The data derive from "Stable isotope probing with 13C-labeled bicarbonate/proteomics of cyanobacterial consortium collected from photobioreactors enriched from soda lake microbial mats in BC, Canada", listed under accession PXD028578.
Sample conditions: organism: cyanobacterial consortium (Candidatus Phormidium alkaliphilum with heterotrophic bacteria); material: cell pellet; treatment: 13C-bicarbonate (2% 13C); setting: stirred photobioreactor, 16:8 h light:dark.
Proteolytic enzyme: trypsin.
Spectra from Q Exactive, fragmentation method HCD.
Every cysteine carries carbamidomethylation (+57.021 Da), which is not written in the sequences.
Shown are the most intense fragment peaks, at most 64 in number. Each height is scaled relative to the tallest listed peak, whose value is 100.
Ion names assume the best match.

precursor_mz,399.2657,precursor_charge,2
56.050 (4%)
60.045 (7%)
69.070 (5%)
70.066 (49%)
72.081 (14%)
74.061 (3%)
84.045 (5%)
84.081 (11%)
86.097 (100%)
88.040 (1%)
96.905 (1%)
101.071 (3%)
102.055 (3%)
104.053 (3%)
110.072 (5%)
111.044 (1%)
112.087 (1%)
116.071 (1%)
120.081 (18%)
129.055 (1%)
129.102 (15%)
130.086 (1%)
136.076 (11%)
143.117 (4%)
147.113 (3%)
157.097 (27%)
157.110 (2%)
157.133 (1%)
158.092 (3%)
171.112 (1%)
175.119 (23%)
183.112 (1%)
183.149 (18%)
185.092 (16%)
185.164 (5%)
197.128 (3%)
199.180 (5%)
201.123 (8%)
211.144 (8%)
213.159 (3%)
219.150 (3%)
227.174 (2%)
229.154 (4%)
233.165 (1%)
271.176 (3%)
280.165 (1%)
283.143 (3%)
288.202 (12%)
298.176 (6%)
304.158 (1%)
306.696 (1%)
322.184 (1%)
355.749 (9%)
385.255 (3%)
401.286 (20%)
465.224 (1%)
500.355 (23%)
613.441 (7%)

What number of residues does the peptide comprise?
7 residues in total.

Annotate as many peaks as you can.
immonium L/I at 86.097; immonium P at 70.066; a2 at 157.097; y4 at 500.355; y1 at 175.119; y3 at 401.286; internal-PI-CO at 183.149; b2 at 185.092; immonium V at 72.081; y2 at 288.202; y6++ at 355.749; internal-PI at 211.144; y5 at 613.441; a1 at 60.045; b3 at 298.176; internal-LL-CO at 199.180; internal-IV-CO at 185.164; internal-IV at 213.159; y1-NH3 at 158.092; y2-NH3 at 271.176; internal-LL at 227.174; y1-H2O at 157.110; b3-H2O at 280.165; immonium R-NH3 at 112.087

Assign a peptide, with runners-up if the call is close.
SPIVLLR (almost certain, 99%)

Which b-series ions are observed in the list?
b2 and b3.

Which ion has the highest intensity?
m/z 86.097 is labelled immonium L/I, which refers to the immonium ion of leucine or isoleucine.

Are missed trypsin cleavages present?
Count: 0.